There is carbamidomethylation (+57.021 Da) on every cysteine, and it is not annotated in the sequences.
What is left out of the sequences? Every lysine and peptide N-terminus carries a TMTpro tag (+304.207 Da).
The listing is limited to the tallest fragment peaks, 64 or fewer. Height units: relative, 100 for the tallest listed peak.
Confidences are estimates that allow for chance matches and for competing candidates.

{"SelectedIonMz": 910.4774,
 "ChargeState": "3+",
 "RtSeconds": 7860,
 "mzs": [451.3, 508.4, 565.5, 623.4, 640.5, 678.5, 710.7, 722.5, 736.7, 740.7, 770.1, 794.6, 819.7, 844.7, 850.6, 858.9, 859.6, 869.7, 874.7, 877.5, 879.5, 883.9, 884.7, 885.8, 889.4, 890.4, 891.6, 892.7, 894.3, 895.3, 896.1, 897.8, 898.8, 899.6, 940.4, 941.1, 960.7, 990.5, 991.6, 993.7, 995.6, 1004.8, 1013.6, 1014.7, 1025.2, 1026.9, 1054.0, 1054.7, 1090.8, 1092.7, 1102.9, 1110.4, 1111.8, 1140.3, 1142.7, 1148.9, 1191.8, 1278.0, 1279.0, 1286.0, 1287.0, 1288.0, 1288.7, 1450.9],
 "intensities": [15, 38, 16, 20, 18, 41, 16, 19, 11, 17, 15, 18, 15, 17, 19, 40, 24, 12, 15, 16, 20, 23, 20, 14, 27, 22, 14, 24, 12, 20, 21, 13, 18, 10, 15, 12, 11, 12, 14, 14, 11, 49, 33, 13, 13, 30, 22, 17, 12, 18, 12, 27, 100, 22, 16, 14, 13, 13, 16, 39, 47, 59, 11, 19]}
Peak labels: 451.3 -> y1+, 508.4 -> y2+, 565.5 -> b2+, 623.4 -> y3+, 640.5 -> y8++, 678.5 -> b3+, 722.5 -> y4+, 770.1 -> y11++, 794.6 -> b12++, 819.7 -> y12++, 850.6 -> y5+, 858.9 -> b13++, 993.7 -> b6+, 995.6 -> y6-H2O+ or b15-H2O++, 1004.8 -> b15++, 1013.6 -> y6+, 1014.7 -> y6+ isotope, 1026.9 -> y16++, 1054.0 -> b16++, 1092.7 -> b7+, 1111.8 -> b17++, 1140.3 -> b18++, 1142.7 -> y7+, 1148.9 -> y18++, 1191.8 -> b8+, 1450.9 -> b11+
Hits:
  EMIPFAVVGSDHEYQVN[Deamidated]GK: 99%
Elemental formula: C110[13C]14H191N25[15N]4O37S
Matched intensity: 48%
Bonds covered: 14 of 18
Source protein: Septin-9 (SEPTIN9, Q9UHD8)
Protein positions: 493-511
Organism: Homo sapiens

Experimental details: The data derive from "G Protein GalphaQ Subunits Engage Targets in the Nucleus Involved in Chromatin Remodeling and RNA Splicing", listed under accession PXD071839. The material is from Homo sapiens. Sample details: strain: HEK293A; material: cells; extract: streptavidin pulldown of biotinylated proteins; multiplexed conditions: Galphaq(Q209L)-TurboID, Galphaq(wild type)-TurboID, TurboID-CaaX control. The enzyme used for digestion was trypsin. Peptides were fragmented with CID and the spectra were recorded on Orbitrap Fusion. Expect fragment mass errors of up to 0.5 m/z.